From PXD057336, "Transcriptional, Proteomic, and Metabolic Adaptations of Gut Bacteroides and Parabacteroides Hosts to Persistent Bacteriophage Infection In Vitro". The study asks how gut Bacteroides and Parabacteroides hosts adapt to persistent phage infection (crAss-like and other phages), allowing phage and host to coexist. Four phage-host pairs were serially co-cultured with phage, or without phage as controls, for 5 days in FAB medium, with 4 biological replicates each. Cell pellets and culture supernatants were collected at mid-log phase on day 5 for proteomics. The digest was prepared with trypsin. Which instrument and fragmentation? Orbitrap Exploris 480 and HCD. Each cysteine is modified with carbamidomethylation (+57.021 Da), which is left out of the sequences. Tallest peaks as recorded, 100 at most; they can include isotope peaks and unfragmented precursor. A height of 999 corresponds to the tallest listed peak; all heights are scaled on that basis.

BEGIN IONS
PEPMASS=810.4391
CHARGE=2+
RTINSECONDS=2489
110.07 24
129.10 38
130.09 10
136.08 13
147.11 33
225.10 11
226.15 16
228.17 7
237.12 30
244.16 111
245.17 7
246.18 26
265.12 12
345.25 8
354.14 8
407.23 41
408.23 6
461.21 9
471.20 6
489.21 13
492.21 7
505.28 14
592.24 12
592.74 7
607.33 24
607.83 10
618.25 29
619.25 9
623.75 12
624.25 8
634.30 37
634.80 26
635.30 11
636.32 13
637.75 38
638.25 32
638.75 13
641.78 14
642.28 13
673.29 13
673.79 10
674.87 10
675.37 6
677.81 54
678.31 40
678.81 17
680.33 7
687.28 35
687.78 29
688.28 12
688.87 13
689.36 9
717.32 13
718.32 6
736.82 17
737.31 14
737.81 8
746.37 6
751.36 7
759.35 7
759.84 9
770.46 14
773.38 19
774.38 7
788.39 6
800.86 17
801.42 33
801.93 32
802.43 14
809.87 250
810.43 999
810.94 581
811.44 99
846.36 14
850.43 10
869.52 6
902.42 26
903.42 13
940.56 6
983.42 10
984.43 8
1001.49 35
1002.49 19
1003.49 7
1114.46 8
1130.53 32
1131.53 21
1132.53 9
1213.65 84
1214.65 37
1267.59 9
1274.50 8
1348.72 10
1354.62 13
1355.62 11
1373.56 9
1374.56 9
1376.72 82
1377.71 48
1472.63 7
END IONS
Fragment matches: 129.10 [y1-H2O+]; 130.09 [y1-NH3+]; 136.08 [immonium Y]; 147.11 [y1+]; 226.15 [y2-H2O+]; 228.17 [b2+]; 244.16 [y2+]; 245.17 [y2+ 13C]; 407.23 [y3+]; 408.23 [y3+ 13C]; 607.33 [b12++]; 607.83 [b12++ 13C]; 680.33 [y6+]; 688.87 [b13++]; 751.36 [y7+]; 770.46 [b7+]; 801.93 [precursor-NH3++]; 802.43 [precursor-NH3++ 13C]; 850.43 [y8+]; 869.52 [b8+]; 940.56 [b9+]; 1213.65 [b12+]; 1214.65 [b12+ 13C]; 1348.72 [a13+]; 1376.72 [b13+]; 1377.71 [b13+ 13C]
Putative IDs:
  VKITRGDVAGTDYPK (0.99)
PTMs: none; Molecular formula: C71H118N20O23; Explained intensity: 18%; Cleavages seen: 7 of 14; Precursor neutral mass: 1618.864 Da
Probable second peptide in the scan: TYSHEVEHMCVVK, charge 2, m/z 809.87; its peaks: 246.18 [y2+]; 265.12 [b2+]; 345.25 [y3+]; 489.21 [b4+]; 505.28 [y4+]; 618.25 [b5+]; 636.32 [y5+]; 717.32 [b6+]; 773.38 [y6+]; 846.36 [b7+]; 902.42 [y7+]; 983.42 [b8+]; 1001.49 [y8+]; 1114.46 [b9+]; 1130.53 [y9+]; 1267.59 [y10+]; 1274.50 [b10+]; 1354.62 [y11+]; 1373.56 [b11+]; 1472.63 [b12+]